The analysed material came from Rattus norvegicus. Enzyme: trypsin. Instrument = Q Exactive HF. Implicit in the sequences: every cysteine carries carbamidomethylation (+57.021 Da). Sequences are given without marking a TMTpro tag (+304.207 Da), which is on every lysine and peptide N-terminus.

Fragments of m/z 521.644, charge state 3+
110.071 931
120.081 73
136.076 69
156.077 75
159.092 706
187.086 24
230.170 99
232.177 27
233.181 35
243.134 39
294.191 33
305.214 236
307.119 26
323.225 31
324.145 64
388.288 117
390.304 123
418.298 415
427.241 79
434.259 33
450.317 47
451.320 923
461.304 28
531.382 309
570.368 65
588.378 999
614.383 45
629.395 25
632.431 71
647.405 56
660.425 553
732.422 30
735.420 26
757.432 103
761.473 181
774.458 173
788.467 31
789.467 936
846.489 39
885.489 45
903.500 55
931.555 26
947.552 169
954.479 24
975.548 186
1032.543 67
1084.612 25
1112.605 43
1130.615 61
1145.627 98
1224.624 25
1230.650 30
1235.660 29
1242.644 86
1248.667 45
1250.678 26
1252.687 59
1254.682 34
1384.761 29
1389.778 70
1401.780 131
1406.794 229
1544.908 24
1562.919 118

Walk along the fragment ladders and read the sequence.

Neutral precursor mass: 1561.910 Da, from m/z 521.644 at charge 3+.

Starting from water plus a proton (19.018), the y series reads from the C-terminus:
y1 451.320: +432.302 = K(+304.21)
y2 588.378: +137.058 = H
y3 774.458: +186.080 = W
y4 903.500: +129.042 = E
y5 1032.543: +129.043 = E
y6 1145.627: +113.084 = L/I
Beyond the last y ion, up to the whole peptide (MH+): 417.29 = L/I with the terminal +304.21

Reading the b ions from the N-terminus, with a proton (1.007) as the start:
b1 418.298: +417.291 = L/I with the terminal +304.21
b2 531.382: +113.084 = L/I
b3 660.425: +129.043 = E
b4 789.467: +129.042 = E
b5 975.548: +186.081 = W
b6 1112.605: +137.057 = H
Subtracting water and the last b ion from MH+: 432.30 = K(+304.21)

matched_peptide = ILEEWHK; calculated_mass = 1561.911 Da. Telling L from I takes more than these masses.

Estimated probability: 99%
Fragment assignments: {"y1": 451.320, "y2": 588.378, "y3": 774.458, "y4": 903.500, "y5": 1032.543, "y6": 1145.627, "b1": 418.298, "b2": 531.382, "b3": 660.425, "b4": 789.467, "b5": 975.548, "b6": 1112.605, "y2-H2O": 570.368, "y3-NH3": 757.432, "y4-H2O": 885.489, "a1": 390.304, "a3": 632.431, "a4": 761.473, "a5": 947.552, "a6": 1084.612, "prec": 1562.919, "LE internal": 243.134, "WH internal": 324.145, "immonium H": 110.071, "immonium W": 159.092, "cleaved tag": 305.214}